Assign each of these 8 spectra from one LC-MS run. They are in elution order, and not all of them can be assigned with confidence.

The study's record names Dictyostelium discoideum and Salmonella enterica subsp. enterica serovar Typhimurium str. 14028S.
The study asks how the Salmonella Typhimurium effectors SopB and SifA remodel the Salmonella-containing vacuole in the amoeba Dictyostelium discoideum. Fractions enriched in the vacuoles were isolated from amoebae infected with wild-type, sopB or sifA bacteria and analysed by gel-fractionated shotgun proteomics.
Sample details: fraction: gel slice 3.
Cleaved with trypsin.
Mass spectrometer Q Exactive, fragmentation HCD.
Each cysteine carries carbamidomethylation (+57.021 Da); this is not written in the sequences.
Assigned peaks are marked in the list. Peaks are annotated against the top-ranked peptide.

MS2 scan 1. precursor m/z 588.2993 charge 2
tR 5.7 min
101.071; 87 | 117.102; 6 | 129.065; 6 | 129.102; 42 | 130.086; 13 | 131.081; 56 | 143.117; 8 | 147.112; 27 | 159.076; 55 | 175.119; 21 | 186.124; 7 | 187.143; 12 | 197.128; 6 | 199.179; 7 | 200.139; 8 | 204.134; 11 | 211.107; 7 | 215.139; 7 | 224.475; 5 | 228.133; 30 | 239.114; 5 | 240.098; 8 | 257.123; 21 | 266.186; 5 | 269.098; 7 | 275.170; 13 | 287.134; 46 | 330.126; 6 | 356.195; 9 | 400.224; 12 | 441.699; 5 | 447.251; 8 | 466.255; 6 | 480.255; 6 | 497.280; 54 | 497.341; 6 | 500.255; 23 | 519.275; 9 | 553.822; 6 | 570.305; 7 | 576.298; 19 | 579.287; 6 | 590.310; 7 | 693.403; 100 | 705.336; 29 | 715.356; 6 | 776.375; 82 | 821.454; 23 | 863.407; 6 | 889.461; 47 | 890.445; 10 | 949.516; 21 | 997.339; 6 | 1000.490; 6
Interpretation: no reliable match
Measured neutral mass: 1174.584 Da

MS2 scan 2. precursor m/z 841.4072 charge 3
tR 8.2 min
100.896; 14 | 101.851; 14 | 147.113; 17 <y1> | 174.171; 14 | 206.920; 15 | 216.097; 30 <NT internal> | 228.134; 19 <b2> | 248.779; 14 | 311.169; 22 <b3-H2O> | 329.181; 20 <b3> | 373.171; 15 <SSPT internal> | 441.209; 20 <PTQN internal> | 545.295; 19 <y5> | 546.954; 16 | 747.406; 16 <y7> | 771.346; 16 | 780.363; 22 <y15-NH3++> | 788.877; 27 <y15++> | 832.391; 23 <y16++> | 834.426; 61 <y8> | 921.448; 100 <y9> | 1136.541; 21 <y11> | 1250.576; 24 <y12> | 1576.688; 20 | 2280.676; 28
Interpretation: INTSQINSSPTQNSQSSTTAQAQK via the M+1 peak (prob. 75%); or INTSQIN(+0.98)SSPTQNSQSSTTAQAQK (prob. 10%)
Either deamidation, or the instrument picked a heavier isotope.
Measured neutral mass: 2521.200 Da (M+1 peak)

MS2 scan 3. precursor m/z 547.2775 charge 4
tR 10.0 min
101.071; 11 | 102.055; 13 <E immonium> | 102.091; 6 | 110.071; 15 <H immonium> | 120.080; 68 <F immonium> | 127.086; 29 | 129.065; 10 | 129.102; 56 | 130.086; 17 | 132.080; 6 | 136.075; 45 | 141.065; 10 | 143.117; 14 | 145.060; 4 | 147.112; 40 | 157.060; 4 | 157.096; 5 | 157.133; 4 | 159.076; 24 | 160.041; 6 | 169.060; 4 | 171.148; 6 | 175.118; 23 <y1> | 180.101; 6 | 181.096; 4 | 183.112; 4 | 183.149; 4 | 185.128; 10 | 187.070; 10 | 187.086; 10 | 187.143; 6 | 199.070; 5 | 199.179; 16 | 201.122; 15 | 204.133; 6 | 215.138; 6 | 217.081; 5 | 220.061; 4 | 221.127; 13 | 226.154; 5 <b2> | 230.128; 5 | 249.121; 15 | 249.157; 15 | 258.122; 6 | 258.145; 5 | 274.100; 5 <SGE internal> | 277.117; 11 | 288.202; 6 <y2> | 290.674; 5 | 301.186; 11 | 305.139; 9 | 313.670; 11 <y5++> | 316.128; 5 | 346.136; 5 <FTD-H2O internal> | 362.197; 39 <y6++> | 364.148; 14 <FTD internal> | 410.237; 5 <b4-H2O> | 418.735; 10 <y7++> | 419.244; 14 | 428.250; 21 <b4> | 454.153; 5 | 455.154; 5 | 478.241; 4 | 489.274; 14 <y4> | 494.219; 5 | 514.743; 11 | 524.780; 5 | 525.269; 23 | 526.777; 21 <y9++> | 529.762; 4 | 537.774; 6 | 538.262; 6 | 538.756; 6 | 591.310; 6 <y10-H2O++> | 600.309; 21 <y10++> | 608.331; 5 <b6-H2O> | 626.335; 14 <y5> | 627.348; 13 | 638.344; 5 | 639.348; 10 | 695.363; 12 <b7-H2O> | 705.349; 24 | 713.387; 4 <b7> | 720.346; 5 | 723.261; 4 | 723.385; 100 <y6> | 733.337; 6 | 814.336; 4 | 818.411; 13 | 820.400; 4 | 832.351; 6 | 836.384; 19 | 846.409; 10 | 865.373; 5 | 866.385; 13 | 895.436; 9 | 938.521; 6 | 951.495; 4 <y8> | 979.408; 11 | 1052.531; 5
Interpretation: KPTTPTSSGEFTDIPHSNIR via the M+1 peak (prob. 99%)
Theoretical neutral mass: 2184.0811 Da; Measured neutral mass: 2185.081 Da (M+1 peak); Order not shown by the fragments: K1-P2, P5-S7, S8-E10, S17-N18

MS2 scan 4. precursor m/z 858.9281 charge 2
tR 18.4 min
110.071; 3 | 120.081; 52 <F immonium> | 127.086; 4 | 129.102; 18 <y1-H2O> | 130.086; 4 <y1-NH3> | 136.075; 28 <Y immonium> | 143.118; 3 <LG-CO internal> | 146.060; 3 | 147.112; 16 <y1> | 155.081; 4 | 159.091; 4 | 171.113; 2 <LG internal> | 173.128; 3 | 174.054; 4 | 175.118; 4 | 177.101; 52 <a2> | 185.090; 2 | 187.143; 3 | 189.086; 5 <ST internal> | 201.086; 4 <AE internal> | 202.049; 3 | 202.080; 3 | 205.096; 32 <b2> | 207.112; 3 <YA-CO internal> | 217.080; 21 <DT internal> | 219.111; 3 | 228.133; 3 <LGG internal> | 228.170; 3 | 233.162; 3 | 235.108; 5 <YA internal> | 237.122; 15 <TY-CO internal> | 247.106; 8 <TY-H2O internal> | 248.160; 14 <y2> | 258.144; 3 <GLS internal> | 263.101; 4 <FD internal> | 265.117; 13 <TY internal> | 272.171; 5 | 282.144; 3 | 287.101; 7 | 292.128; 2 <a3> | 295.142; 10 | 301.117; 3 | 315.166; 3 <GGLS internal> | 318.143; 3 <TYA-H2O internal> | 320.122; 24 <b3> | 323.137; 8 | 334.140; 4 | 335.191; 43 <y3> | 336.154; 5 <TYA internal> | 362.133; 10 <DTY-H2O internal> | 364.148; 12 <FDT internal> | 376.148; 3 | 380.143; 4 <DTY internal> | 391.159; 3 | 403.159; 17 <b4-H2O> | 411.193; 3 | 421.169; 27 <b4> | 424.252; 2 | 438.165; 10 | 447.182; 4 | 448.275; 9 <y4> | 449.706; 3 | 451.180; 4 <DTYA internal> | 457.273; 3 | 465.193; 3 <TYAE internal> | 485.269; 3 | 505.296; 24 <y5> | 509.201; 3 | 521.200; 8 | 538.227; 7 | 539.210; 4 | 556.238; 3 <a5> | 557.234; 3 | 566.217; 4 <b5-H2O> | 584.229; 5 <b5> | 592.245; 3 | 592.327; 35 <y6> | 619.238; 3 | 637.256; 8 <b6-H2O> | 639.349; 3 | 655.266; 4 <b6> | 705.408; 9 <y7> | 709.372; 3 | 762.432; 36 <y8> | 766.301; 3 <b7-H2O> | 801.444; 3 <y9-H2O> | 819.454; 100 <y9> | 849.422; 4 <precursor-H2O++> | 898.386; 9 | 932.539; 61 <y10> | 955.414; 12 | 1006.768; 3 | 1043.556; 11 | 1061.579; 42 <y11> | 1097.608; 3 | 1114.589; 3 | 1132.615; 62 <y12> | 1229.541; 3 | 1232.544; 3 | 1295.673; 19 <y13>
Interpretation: GFDTYAELGGLSGLSTK via the M+1 peak (prob. 99%)
Theoretical neutral mass: 1714.8414 Da; Measured neutral mass: 1715.842 Da (M+1 peak); Order not shown by the fragments: G1-F2

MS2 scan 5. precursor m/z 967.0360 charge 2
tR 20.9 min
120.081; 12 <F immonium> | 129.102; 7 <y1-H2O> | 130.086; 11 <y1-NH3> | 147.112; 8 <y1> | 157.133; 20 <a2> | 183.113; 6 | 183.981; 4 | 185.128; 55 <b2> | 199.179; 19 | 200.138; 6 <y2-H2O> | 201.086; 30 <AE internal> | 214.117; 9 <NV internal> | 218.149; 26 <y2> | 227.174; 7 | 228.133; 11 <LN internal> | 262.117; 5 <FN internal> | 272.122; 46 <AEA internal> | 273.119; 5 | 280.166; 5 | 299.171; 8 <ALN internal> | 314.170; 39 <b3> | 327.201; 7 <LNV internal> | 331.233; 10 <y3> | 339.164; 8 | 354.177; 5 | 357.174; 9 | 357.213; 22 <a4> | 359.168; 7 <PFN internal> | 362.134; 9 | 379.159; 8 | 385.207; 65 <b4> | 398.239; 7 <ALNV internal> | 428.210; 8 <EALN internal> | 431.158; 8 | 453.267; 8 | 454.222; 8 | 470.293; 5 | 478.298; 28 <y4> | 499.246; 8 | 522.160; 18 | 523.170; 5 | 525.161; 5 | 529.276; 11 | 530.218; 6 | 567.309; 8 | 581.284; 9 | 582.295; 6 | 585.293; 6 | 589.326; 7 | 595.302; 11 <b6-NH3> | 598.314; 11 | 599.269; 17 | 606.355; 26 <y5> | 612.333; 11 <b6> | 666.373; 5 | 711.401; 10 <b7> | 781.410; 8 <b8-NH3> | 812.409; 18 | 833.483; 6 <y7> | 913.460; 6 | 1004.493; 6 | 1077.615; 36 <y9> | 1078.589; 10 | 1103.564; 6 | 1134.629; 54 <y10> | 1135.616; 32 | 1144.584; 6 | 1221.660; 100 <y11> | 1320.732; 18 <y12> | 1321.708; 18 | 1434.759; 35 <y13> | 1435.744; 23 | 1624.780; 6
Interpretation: IAEALNVSGPFNIQFIAK via the M+1 peak (prob. 99%)
Theoretical neutral mass: 1931.0516 Da; Measured neutral mass: 1932.057 Da (M+1 peak); Order not shown by the fragments: I1-A2, P10-F11, N12-I13

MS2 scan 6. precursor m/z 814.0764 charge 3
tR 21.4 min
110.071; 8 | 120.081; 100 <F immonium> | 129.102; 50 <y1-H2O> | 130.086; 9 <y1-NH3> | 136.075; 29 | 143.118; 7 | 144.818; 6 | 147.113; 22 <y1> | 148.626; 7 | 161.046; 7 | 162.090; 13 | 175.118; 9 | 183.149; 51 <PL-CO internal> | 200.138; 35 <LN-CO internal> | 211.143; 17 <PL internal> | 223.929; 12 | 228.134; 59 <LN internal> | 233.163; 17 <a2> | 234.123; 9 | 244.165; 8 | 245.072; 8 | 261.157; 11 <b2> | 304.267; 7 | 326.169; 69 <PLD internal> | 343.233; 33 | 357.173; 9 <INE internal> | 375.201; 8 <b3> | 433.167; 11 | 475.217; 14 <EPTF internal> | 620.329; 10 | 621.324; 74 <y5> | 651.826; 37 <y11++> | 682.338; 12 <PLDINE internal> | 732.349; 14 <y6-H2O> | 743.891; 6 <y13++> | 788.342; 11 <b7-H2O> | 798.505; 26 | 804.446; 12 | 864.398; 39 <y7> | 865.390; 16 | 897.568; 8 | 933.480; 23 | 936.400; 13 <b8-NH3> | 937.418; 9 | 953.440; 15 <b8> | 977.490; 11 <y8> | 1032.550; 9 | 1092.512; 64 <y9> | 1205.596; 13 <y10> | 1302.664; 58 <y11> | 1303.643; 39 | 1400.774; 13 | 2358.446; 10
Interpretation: FLNTNDTFIAPLDINEPTFEK via the M+1 peak (prob. 99%)
Theoretical neutral mass: 2438.2006 Da; Measured neutral mass: 2439.207 Da (M+1 peak); Order not shown by the fragments: F1-L2, T4-F8, I9-A10, N15-E16, P17-E20

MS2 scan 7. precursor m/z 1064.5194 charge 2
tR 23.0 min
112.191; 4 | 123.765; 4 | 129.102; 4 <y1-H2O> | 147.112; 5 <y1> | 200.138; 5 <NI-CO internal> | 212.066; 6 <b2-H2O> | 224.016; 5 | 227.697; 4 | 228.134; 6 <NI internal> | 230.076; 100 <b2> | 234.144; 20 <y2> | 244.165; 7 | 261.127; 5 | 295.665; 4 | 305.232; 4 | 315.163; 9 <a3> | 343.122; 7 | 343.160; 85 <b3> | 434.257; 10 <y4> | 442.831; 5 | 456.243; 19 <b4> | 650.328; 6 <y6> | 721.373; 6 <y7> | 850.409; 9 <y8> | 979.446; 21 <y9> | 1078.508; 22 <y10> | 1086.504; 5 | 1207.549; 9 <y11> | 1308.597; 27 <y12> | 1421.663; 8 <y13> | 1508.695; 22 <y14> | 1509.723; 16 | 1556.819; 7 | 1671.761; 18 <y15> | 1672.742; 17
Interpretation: DNIIYSLTEVEEASESLSK via the M+1 peak (prob. 99%)
Theoretical neutral mass: 2126.0267 Da; Measured neutral mass: 2127.024 Da (M+1 peak); Order not shown by the fragments: D1-N2, S14-E15, S16-L17

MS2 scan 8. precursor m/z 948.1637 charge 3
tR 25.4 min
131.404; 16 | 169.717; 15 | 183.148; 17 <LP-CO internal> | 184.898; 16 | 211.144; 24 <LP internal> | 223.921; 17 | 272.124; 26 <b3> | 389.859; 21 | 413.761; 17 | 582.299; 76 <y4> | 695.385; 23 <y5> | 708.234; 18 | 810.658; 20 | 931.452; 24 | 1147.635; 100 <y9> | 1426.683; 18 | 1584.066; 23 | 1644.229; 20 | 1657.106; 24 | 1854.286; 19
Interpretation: DGVVVNLNQNPTSNELPLELIPFYR via the M+1 peak (prob. 55%)
Measured neutral mass: 2841.469 Da (M+1 peak)